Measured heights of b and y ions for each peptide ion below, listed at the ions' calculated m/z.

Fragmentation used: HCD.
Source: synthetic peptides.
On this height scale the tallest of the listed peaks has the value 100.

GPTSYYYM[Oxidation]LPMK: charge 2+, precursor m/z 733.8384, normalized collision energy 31
147.1128  78 "y1" / 155.0815  100 "b2" / 256.1292  22 "b3" / 278.1533  10 "y2" / 343.1612  11 "b4" / 375.2061  57 "y3" / 481.2297  6 "y7^2+" / 488.2901  12 "y4" /
506.2245  18 "b5" / 562.7614  1 "y8^2+" / 606.2774  18 "y9^2+" / 635.3255  7 "y5" / 798.3889  22 "y6" / 961.4521  35 "y7" / 1124.5155  7 "y8" / 1211.5475  8 "y9" /
1312.5952  6 "y10"

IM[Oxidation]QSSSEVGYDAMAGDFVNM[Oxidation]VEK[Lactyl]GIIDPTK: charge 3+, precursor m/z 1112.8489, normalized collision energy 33
147.1128  12 "y1" / 248.1605  12 "y2" / 261.1267  16 "b2" / 345.2133  100 "y3" / 389.1853  16 "b3" / 460.2402  49 "y4" / 472.2766  3 "y8^2+" / 476.2173  10 "b4" /
563.2494  3 "b5" / 573.3243  26 "y5" / 650.2814  2 "b6" / 686.4083  8 "y6" / 716.8712  1 "y12^2+" / 743.4298  46 "y7" / 779.3240  12 "b7" / 878.3924  18 "b8" /
935.4139  10 "b9" / 943.5459  24 "y8" / 1072.5885  36 "y9" / 1098.4772  5 "b10" / 1171.6569  25 "y10" / 1213.5042  5 "b11" / 1284.5413  8 "b12" / 1318.6923  6 "y11" /
1432.7352  18 "y12" / 1531.8036  4 "y13" / 1678.8721  2 "y14" / 1850.9204  2 "y16" / 1921.9575  1 "y17"

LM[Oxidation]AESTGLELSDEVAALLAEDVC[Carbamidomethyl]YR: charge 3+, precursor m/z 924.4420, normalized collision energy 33
175.1190  100 "y1" / 338.1823  25 "y2" / 461.2065  34 "b4" / 706.3076  28 "b7" / 948.4343  69 "b9" / 1061.5183  28 "b10" / 1148.5504  33 "b11" / 1379.6987  32 "y12" /
1392.6199  80 "b13"

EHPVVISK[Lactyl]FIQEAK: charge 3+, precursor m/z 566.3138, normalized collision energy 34
147.1128  60 "y1" / 218.1499  27 "y2" / 267.1088  73 "b2" / 347.1925  18 "y3" / 364.1616  13 "b3" / 463.2299  36 "b4" / 475.2511  48 "y4" / 481.7689  23 "b8^2+" /
562.2984  100 "b5" / 588.3351  77 "y5" / 675.3824  45 "b6" / 735.4036  86 "y6" / 935.5197  25 "y7" / 1022.5517  33 "y8"

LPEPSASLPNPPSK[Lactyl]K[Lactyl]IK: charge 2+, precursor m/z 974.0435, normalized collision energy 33
147.1128  12 "y1" / 211.1441  15 "b2" / 260.1969  5 "y2" / 340.1867  17 "b3" / 460.3130  9 "y3" / 524.2715  3 "b5" / 595.3086  6 "b6" / 660.4291  5 "y4" /
682.3406  7 "b7" / 747.4611  3 "y5" / 804.4538  8 "y14^2+" / 844.5139  11 "y6" / 917.5015  5 "y16^2+" / 941.5666  100 "y7" / 1006.5204  11 "b10" / 1055.6095  6 "y8" /
1152.6624  95 "y9" / 1265.7463  10 "y10" / 1352.7784  7 "y11" / 1423.8156  4 "y12" / 1607.9003  10 "y14" / 1736.9429  4 "y15"

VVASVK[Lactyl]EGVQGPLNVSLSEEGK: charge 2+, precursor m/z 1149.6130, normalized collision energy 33
147.1128  6 "y1" / 199.1441  47 "b2" / 204.1343  29 "y2" / 270.1812  16 "b3" / 333.1768  21 "y3" / 357.2133  39 "b4" / 456.2816  10 "b5" / 462.2195  14 "y4" /
549.2515  64 "y5" / 656.3978  11 "b6" / 662.3356  30 "y6" / 679.3515  5 "y13^2+" / 749.3676  91 "y7" / 785.4404  7 "b7" / 842.4618  16 "b8" / 848.4360  30 "y8" /
941.5302  5 "b9" / 962.4789  31 "y9" / 1069.5887  4 "b10" / 1075.5630  5 "y10" / 1076.5602  5 "b21^2+" / 1126.6102  4 "b11" / 1172.6157  51 "y11" / 1229.6372  100 "y12" /
1357.6958  30 "y13" / 1456.7642  11 "y14" / 1513.7856  46 "y15" / 1642.8282  20 "y16" / 1842.9443  12 "y17"

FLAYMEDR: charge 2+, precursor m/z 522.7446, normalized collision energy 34
175.1190  78 "y1" / 261.1598  27 "b2" / 290.1459  14 "y2" / 332.1969  3 "b3" / 419.1885  8 "y3" / 550.2289  18 "y4" / 713.2923  31 "y5" / 784.3294  100 "y6" /
897.4135  14 "y7"